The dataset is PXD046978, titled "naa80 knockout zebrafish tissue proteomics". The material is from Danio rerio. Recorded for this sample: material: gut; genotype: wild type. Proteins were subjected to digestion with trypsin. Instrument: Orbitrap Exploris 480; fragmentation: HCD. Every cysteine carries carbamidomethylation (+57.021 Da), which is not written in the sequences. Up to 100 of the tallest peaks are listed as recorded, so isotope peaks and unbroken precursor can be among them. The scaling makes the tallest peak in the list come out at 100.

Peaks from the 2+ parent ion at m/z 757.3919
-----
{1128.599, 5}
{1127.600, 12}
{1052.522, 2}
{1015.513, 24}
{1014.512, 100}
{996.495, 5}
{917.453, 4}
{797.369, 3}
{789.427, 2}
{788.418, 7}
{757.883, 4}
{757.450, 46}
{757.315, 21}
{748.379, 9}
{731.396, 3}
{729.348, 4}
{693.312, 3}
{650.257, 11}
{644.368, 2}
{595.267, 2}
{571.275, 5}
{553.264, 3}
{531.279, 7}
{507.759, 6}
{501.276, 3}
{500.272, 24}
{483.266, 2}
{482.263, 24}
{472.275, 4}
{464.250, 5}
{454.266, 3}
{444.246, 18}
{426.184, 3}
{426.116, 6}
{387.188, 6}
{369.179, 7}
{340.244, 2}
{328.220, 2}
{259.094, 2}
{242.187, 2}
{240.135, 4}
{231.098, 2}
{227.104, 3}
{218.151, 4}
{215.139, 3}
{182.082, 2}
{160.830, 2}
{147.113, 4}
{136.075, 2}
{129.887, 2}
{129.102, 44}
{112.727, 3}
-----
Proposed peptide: EEKLPEGSLSPEAK (99%)
Organism: Danio rerio
Precursor neutral mass: 1512.769 Da
Interpreted peaks: 129.102 is y1-H2O; 147.113 is y1; 218.151 is y2; 227.104 is internal PE; 231.098 is a2; 242.187 is internal KL; 259.094 is b2; 369.179 is b3-H2O; 387.188 is b3; 444.246 is y4; 472.275 is a4; 482.263 is b4-H2O; 483.266 is b4-H2O isotope; 500.272 is b4; 501.276 is b4 isotope; 507.759 is y10 2+; 531.279 is y5; 571.275 is internal PEGSLS; 644.368 is y6; 731.396 is y7; 788.418 is y8; 789.427 is y8 isotope; 917.453 is y9; 996.495 is y10-H2O; 1014.512 is y10; 1015.513 is y10 isotope; 1052.522 is b10-H2O; 1127.600 is y11; 1128.599 is y11 isotope